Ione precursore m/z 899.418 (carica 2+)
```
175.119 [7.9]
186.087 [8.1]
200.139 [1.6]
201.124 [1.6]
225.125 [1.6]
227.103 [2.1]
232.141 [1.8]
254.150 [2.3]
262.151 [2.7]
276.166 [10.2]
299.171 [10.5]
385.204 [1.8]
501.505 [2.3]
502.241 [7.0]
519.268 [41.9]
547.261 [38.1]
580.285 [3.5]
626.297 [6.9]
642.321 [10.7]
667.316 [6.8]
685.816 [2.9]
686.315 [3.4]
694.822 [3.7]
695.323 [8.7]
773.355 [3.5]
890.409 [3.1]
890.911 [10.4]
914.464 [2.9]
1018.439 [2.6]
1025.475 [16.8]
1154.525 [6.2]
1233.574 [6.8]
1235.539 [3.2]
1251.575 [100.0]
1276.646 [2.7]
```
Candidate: (pyro)-QIGQHPEGGMISSNFGR, 0.99
Modified residues: cyclisation to pyroglutamate on the N-terminus | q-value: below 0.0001 | Stretches of unproven order: Q1-I2, G3-Q4, G8-M10, S13-F15
Peak assignments:
175.119 y1 +R
232.141 y2 +G
580.285 y5 +SNF
667.316 y6 +S
1025.475 y10
1154.525 y11 +E
1251.575 y12 +P
626.297 y12++
694.822 y13++ +H
225.125 b2 +(pyro)-QI
547.261 b5 +GQH
773.355 b7 +PE
1018.439 b10 +GGM
1233.574 y12-H2O
685.816 y13-H2O++
686.315 y13-NH3++
254.150 a3
519.268 a5
890.409 parent-H2O++
890.911 parent-NH3++
186.087 GQ internal
201.124 IS internal
227.103 PE internal
299.171 IGQ internal

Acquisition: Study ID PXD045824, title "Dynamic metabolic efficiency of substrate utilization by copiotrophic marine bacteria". Species in the dataset: Alteromonas macleodii and Ruegeria pomeroyi DSS-3. Experimental condition: strain: DSS-3; material: cells; medium: acetate. The proteins had been digested by trypsin. Instrument of acquisition: Orbitrap Fusion.